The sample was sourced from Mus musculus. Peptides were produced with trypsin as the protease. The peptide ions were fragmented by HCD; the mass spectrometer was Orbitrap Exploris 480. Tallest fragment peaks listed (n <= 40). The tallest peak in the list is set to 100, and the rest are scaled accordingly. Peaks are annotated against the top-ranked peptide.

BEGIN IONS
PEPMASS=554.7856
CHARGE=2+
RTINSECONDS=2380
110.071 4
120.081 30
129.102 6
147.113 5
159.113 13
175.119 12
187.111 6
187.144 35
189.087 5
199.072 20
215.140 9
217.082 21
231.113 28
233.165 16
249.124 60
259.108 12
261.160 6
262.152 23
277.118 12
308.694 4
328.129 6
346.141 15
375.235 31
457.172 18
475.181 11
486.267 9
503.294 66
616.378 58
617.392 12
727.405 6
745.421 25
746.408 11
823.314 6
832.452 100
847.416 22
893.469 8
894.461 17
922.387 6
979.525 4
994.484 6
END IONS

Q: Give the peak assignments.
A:
175.119,y1 +R
262.152,y2 +S
375.235,y3 +L
503.294,y4 +Q
616.378,y5 +I
308.694,y5++
745.421,y6 +E
832.452,y7 +S
979.525,y8 +F
277.118,b2 +EF
847.416,b7
486.267,y4-NH3
727.405,y6-H2O
259.108,b2-H2O
346.141,b3-H2O
475.181,b4-H2O
249.124,a2
189.087,internal-SE-CO
199.072,internal-SE-H2O
217.082,internal-SE
120.081,imm(F)

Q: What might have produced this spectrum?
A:
1. EFSEIQLSR (confidence 99%)

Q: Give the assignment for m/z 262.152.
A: m/z 262.152 corresponds to y2, i.e. the last 2 residues (SR), charge 1+.

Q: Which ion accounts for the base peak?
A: It is y7 at m/z 832.452: the last 7 residues (SEIQLSR), charge 1+.

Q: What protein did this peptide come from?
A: Monofunctional C1-tetrahydrofolate synthase, mitochondrial (Mthfd1l, Q3V3R1), residues 530 to 538.

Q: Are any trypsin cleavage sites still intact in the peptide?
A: Missed sites: 0.